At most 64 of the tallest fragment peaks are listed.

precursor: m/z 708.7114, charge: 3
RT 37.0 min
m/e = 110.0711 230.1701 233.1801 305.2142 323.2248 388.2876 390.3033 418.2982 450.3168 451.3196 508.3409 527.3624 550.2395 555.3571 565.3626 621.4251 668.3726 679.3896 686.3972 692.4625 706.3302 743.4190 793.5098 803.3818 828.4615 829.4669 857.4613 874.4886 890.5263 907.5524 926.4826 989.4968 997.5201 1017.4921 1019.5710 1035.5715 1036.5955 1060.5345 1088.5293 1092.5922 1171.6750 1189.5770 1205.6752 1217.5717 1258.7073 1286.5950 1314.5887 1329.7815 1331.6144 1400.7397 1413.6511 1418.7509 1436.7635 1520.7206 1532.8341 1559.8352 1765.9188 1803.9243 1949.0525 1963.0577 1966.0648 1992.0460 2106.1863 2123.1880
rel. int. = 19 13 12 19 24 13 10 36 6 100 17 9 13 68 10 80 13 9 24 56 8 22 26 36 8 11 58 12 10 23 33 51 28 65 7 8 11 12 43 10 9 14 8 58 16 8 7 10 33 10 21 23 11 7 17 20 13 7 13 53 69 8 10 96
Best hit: (tmtpro)-IHMGNC(cam)AENTAK(ac)K(tmtpro) (confidence 90%)
Modified residues: a TMTpro tag on the N-terminus, carbamidomethylation on C6, acetylation on K12 and a TMTpro tag on K13; Calculated mass: 2123.1113 Da; Explained intensity: 55%; Bond coverage: 12 of 12; Precursor neutral mass: 2123.112 Da
Labelled peaks: y1+ = 451.3196, y2+ = 621.4251, b2+ = 555.3571, b6+ = 1017.4921, b5+ = 857.4613, b8+ = 1217.5717, y3+ = 692.4625, a6+ = 989.4968, b7+ = 1088.5293, b1+ = 418.2982, b9+ = 1331.6144, y4+ = 793.5098, b3+ = 686.3972, y5+ = 907.5524, b4+ = 743.4190, immonium H = 110.0711, whole tag = 305.2142, a8+ = 1189.5770, a7+ = 1060.5345, y6+ = 1036.5955, a5+ = 829.4669, y5-NH3+ = 890.5263, a1+ = 390.3033, a2+ = 527.3624, y6-NH3+ = 1019.5710, b9-NH3+ = 1314.5887

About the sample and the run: This sample is of Rattus norvegicus origin. Experimental condition: material: hippocampus; time: aged (70 weeks old at start); tmt mix: ethanol gavage and water gavage rats; fraction: 17. Proteins were subjected to digestion with trypsin. Mass spectrometer: Q Exactive HF.